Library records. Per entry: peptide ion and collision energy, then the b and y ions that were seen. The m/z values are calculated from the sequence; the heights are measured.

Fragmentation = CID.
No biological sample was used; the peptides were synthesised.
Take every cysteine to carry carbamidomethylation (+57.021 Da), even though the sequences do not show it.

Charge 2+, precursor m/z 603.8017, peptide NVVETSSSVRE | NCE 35
214.119 (2800) b2;
304.162 (2100) y2;
313.187 (3101) b3;
403.230 (1100) y3;
442.230 (1700) b4;
490.262 (2000) y4;
497.246 (1200) y9^2;
530.275 (5200) b10^2;
543.277 (1500) b5;
546.780 (400) y10^2;
577.294 (3301) y5;
630.309 (800) b6;
664.326 (2800) y6;
717.341 (600) b7;
765.374 (4099) y7;
804.373 (300) b8;
894.416 (6899) y8;
903.442 (500) b9;
993.485 (10000) y9;
1059.543 (900) b10

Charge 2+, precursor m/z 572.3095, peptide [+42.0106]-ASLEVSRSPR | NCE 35
175.119 (3899) y1;
201.087 (2800) b2;
272.172 (1300) y2;
301.672 (900) y5^2;
314.171 (5898) b3;
351.206 (9399) y6^2;
359.204 (2100) y3;
393.211 (300) b7^2;
415.728 (3401) y7^2;
436.727 (1700) b8^2;
443.214 (10000) b4;
472.270 (9399) y8^2;
485.254 (1700) b9^2;
515.305 (9399) y4;
515.786 (6001) y9^2;
542.282 (8599) b5;
602.337 (3701) y5;
629.314 (1801) b6;
701.405 (5200) y6;
785.415 (700) b7;
830.448 (1899) y7;
872.447 (500) b8;
943.532 (2100) y8;
969.500 (5898) b9;
1030.564 (200) y9

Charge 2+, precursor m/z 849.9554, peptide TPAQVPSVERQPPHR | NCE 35
398.203 (2769) b4;
409.231 (1230) y3;
460.246 (308) y7^2;
497.272 (2922) b5;
506.283 (9692) y4;
509.781 (461) y8^2;
553.297 (308) y9^2;
594.325 (308) b6;
597.317 (308) b11^2;
601.823 (3538) y10^2;
634.342 (5693) y5;
651.357 (2615) y11^2;
681.357 (769) b7;
694.370 (308) b13^2;
715.387 (2922) y12^2;
750.905 (6460) y13^2;
762.900 (1692) b14^2;
780.425 (1384) b8;
790.443 (10000) y6;
799.432 (4153) y14^2;
909.468 (2461) b9;
919.486 (923) y7;
1018.554 (308) y8;
1065.569 (3076) b10;
1105.586 (154) y9;
1193.627 (6460) b11;
1202.639 (3845) y10;
1290.680 (615) b12;
1301.707 (308) y11;
1500.803 (154) y13;
1524.792 (7998) b14

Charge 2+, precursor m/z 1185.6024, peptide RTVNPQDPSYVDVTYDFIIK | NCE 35
471.267 (300) b4;
520.349 (600) y4;
635.376 (200) y5;
696.379 (300) b6;
736.362 (300) b13^2;
786.886 (300) b14^2;
798.440 (200) y6;
811.406 (10000) b7;
868.418 (100) b15^2;
899.487 (400) y7;
925.931 (300) b16^2;
995.490 (100) b9;
998.556 (1200) y8;
999.466 (1500) b17^2;
1056.008 (400) b18^2;
1057.028 (400) y18^2;
1112.550 (400) b19^2;
1113.583 (400) y9;
1158.554 (400) b10;
1212.651 (100) y10;
1257.622 (600) b11;
1372.649 (1400) b12;
1471.718 (700) b13;
1559.799 (6602) y13;
1572.765 (300) b14;
1735.829 (200) b15;
1850.856 (800) b16;
1899.938 (100) y16;
1997.924 (200) b17

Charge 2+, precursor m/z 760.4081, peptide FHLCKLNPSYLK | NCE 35
260.197 (500) y2;
285.135 (7300) b2;
398.219 (4399) b3;
400.218 (200) b6^2;
423.260 (900) y3;
457.239 (200) b7^2;
481.787 (500) y8^2;
505.766 (100) b8^2;
510.292 (400) y4;
549.282 (100) b9^2;
558.249 (2000) b4;
561.802 (400) y9^2;
607.345 (6401) y5;
618.344 (1500) y10^2;
630.813 (1500) b10^2;
686.344 (4299) b5;
687.355 (7002) b11^2;
721.388 (4299) y6;
799.428 (1801) b6;
834.472 (4099) y7;
913.471 (6299) b7;
962.567 (3201) y8;
1010.524 (400) b8;
1097.556 (800) b9;
1122.598 (7300) y9;
1235.682 (10000) y10;
1260.619 (1801) b10;
1373.703 (800) b11

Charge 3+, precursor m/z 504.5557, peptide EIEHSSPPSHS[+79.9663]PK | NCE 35
243.134 (400) b2;
244.166 (7100) y2;
274.615 (300) y4^2;
318.131 (200) y5^2;
342.153 (100) b6^2;
366.657 (2100) y6^2;
372.177 (700) b3;
390.680 (300) b7^2;
411.164 (400) y3;
415.184 (10000) y7^2;
439.206 (200) b8^2;
458.700 (900) y8^2;
482.722 (1000) b9^2;
502.216 (100) y9^2;
548.223 (900) y4;
551.252 (200) b10^2;
570.745 (2600) y10^2;
596.267 (200) b5;
634.751 (900) b11^2;
635.255 (4900) y5;
683.299 (2000) b6;
691.809 (200) y12^2;
732.308 (4199) y6;
780.352 (100) b7;
829.360 (600) y7